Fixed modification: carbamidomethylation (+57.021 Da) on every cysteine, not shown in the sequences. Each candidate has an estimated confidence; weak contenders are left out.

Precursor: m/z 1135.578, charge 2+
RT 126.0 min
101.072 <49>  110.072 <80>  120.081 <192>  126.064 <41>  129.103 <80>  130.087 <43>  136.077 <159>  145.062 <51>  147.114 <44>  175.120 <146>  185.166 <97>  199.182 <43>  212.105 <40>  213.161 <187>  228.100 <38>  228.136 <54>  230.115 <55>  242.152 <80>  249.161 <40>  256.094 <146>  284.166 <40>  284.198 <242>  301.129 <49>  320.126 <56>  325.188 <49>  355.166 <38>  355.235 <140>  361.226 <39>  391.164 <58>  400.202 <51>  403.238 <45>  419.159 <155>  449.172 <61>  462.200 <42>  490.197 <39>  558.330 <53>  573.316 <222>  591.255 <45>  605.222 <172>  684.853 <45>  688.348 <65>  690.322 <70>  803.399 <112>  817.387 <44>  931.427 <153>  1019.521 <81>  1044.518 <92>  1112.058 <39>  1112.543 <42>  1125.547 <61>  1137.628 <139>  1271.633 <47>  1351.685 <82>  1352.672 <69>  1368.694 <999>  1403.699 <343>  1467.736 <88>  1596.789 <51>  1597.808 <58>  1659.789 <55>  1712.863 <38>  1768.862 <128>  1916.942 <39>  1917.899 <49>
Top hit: IVAAFGDEVPNLINEDGNLNR (high, 99%)
PTMs: none
Chemical formula: C98H156N28O34
Monoisotopic mass: 2269.1339 Da
Bond coverage: 14 of 20
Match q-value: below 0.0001
Protein match: Dephospho-CoA kinase (CAALFM_C505130CA, Q5AK15)
Residues: 50-70
Peak identities:
ion	m/z
imm F	120.081
y1	175.120
a2	185.166
internal PN	212.105
b2	213.161
internal NL	228.136
internal VAA	242.152
b3	284.198
internal FGD	320.126
internal PNL	325.188
b4	355.235
internal AFGD	391.164
internal FGDE	449.172
y5	573.316
y12++	684.853
y6	688.348
b8	803.399
y7	817.387
y8	931.427
y9	1044.518
y11	1271.633
y12-NH3	1351.685
y12	1368.694
y14	1596.789
y16	1768.862

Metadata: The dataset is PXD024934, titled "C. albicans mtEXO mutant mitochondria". Source organism: Candida albicans. Experimental condition: material: isolated mitochondria; extract: FASP trypsin digest. The sample was digested using trypsin. Precursors were fragmented using HCD; instrument: LTQ Orbitrap Elite.